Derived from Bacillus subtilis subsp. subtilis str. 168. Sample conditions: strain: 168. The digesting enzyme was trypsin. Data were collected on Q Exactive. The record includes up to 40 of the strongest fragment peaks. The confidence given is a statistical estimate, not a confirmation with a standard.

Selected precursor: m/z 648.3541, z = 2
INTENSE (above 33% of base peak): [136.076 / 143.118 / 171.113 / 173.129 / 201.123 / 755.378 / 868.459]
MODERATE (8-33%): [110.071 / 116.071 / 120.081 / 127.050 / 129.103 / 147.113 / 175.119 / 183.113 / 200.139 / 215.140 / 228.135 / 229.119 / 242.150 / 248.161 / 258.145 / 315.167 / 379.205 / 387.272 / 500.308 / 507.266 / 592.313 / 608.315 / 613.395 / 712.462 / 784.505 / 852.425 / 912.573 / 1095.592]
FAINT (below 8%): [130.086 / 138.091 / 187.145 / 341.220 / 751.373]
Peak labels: {"147.11": "y1 +K", "248.16": "y2 +T", "379.21": "y3 +M", "592.31": "y5 +NV", "755.38": "y6 +Y", "868.46": "y7 +L", "1095.59": "y9 +NL", "201.12": "b2 +SL", "315.17": "b3 +N", "129.10": "y1-H2O", "130.09": "y1-NH3", "183.11": "b2-H2O", "173.13": "a2", "200.14": "internal LN-CO", "228.14": "internal LN", "341.22": "internal LNL", "136.08": "imm. Y"}
ID: SLNLLYNVMTK
Confidence: 0.99
Formula: C58H98N14O17S
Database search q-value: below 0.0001
Measured neutral mass: 1294.694 Da
Order not shown by the fragments: S1-L2, N7-V8